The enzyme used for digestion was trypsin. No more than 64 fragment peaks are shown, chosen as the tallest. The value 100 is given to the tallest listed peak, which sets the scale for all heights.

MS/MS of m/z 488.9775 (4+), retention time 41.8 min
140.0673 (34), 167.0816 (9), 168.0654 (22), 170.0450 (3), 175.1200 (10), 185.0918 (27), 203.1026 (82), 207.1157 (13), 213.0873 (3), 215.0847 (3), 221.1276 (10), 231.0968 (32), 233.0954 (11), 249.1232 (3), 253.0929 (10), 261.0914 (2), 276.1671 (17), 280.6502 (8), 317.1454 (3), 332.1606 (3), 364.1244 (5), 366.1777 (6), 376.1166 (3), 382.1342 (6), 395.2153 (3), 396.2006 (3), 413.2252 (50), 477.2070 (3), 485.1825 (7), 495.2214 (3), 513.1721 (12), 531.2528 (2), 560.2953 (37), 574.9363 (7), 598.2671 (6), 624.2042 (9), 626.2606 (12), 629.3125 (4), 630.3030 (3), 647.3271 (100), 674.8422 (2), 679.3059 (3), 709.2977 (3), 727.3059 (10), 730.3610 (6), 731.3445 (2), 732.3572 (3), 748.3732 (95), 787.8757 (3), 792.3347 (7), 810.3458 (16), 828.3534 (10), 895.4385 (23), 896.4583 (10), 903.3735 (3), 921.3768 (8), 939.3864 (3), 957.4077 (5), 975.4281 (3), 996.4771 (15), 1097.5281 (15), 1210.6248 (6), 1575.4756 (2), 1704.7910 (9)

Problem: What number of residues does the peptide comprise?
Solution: Its length is 16 residues.

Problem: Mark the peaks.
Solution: 175.1200: y1; 203.1026: a2; 207.1157: y3^2+; 213.0873: b2-H2O; 221.1276: int TF-CO; 231.0968: b2; 233.0954: int EM-CO; 249.1232: int TF; 253.0929: int DH; 261.0914: int EM; 276.1671: y2; 280.6502: y4^2+; 364.1244: int EDH-H2O; 366.1777: y6-NH3^2+; 376.1166: int MED; 382.1342: int EDH; 395.2153: y3-H2O; 396.2006: y3-NH3; 413.2252: y3; 495.2214: int EDHL; 513.1721: int MEDH; 531.2528: y13^3+; 560.2953: y4; 574.9363: y14^3+; 629.3125: y5-H2O; 630.3030: y5-NH3; 647.3271: y5; 730.3610: y6-H2O; 731.3445: y6-NH3; 748.3732: y6; 787.8757: y13-NH3^2+; 895.4385: y7; 939.3864: b8-H2O; 957.4077: b8; 996.4771: y8; 1097.5281: y9; 1210.6248: y10; 1704.7910: y14-H2O

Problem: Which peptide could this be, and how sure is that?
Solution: TEMEDHLTTFTSFHTR
Probability correct: 99%
Runners-up: n/a

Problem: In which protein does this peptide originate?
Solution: Peptide hydrolase (SMACR_01126, A0A8S8ZU21), residues 115 to 130.